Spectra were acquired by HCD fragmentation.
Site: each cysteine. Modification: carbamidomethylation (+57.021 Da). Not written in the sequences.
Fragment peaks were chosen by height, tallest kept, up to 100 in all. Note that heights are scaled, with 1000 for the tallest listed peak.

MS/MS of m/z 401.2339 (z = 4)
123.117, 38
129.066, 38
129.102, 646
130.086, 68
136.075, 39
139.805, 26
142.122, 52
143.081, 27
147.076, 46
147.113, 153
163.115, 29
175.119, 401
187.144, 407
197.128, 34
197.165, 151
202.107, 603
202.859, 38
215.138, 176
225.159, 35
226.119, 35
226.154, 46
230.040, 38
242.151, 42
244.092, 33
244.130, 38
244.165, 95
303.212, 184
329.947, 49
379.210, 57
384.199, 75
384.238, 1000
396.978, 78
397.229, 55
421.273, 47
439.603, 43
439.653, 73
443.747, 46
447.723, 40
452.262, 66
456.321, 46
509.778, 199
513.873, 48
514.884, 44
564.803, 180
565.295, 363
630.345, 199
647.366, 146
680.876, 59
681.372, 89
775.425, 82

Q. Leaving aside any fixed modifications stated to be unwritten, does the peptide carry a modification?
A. No.

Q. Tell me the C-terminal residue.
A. The residue is arginine (R).

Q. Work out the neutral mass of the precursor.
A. The calculation (m/z − 1.00728) × 4 returns 1600.906 Da.

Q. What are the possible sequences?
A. KITLQDKQNMVKR (prob. 0.99)

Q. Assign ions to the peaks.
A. 163.115 -> b3-H2O++; 175.119 -> y1; 225.159 -> b2-NH3; 303.212 -> y2; 396.978 -> precursor-NH3++++; 397.229 -> precursor-NH3++++ isotope; 443.747 -> y7-NH3++; 452.262 -> y7++; 456.321 -> b4; 509.778 -> y8++; 564.803 -> y9-H2O++; 565.295 -> y9-NH3++; 630.345 -> y10++; 647.366 -> y5; 680.876 -> y11++; 681.372 -> y11++ isotope; 775.425 -> y6

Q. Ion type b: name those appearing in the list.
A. b4.

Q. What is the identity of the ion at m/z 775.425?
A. m/z 775.425 is assigned as y6, that is, the last 6 residues (QNMVKR), charge 1+.

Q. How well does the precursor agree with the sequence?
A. Error -1.1 ppm vs. calculated m/z 401.2344.